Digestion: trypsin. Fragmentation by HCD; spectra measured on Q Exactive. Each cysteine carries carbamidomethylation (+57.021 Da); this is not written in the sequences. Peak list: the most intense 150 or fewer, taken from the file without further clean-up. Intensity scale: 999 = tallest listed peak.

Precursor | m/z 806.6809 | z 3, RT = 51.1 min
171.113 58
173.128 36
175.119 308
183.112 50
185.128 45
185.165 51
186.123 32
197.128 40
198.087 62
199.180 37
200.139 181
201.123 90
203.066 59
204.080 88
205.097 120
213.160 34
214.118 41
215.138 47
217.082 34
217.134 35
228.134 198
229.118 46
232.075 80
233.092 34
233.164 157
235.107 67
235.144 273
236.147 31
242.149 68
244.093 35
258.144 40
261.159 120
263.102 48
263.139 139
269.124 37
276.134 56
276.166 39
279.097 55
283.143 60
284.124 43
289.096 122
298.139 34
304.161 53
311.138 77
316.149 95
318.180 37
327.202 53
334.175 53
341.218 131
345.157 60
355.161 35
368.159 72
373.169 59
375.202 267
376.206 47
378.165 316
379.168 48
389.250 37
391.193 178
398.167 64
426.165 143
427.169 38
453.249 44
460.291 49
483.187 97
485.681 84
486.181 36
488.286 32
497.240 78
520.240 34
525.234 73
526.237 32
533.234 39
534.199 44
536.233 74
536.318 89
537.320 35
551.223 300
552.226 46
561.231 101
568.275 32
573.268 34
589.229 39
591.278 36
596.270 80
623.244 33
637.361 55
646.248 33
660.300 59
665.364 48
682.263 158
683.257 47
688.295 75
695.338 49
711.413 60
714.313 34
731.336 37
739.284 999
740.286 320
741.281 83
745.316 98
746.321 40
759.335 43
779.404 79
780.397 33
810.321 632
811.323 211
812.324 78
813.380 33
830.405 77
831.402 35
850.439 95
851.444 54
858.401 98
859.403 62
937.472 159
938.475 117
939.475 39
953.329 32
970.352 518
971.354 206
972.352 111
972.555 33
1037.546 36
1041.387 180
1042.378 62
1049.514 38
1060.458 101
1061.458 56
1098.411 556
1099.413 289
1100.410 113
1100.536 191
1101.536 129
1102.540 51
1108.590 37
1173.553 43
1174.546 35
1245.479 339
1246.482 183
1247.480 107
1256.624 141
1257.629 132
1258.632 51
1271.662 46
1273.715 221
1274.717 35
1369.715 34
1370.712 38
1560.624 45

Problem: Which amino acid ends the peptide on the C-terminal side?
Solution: Arginine, i.e. R.

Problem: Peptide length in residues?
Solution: A total of 21 residues.

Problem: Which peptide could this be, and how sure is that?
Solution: VYDFYGISDIFGACAGMCSER (confidence 99%)

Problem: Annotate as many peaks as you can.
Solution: GI internal = 171.113, IS-28 internal = 173.128, y1 = 175.119, IS-18 internal = 183.112, IS internal = 201.123, SD internal = 203.066, AC-28 internal = 204.080, FG internal = 205.097, SE internal = 217.082, DI internal = 229.118, AC internal = 232.075, IF-28 internal = 233.164, DF-28 internal = 235.107, a2 = 235.144, a2 M+1 = 236.147, GIS internal = 258.144, IF internal = 261.159, DF internal = 263.102, b2 = 263.139, FGA internal = 276.134, YD internal = 279.097, FY-28 internal = 283.143, GAC internal = 289.096, ISD-18 internal = 298.139, y2 = 304.161, FY internal = 311.138, ISD internal = 316.149, IFG internal = 318.180, YGI internal = 334.175, FYG internal = 368.159, GISD internal = 373.169, b3 = 378.165, b3 M+1 = 379.168, y3 = 391.193, YDF internal = 426.165, YDF internal M+1 = 427.169, DFYG internal = 483.187, y8^2 = 485.681, y8^2 M+1 = 486.181, a4 = 497.240, b4 = 525.234, b4 M+1 = 526.237, y4-17 = 534.199, y4 = 551.223, y4 M+1 = 552.226, YDFY internal = 589.229, y11^2 = 623.244, a5 = 660.300, y5 = 682.263, b5 = 688.295, y6 = 739.284, y6 M+1 = 740.286, b6 = 745.316, b6 M+1 = 746.321, y7 = 810.321, y7 M+1 = 811.323, y7 M+2 = 812.324, a7 = 830.405, a7 M+1 = 831.402, b7 = 858.401, b7 M+1 = 859.403, y8-17 = 953.329, y8 = 970.352, y8 M+1 = 971.354, y8 M+2 = 972.352, y9 = 1041.387, b9 = 1060.458, b9 M+1 = 1061.458, y10 = 1098.411, y10 M+1 = 1099.413, y10 M+2 = 1100.410, b10 = 1173.553, b10 M+1 = 1174.546, y11 = 1245.479, y11 M+1 = 1246.482, y11 M+2 = 1247.480, y14 = 1560.624

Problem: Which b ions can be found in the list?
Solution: b2, b3, b4, b5, b6, b7, b9 and b10.

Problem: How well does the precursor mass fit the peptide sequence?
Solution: Theoretical m/z = 806.6782, thus error = +3.4 ppm.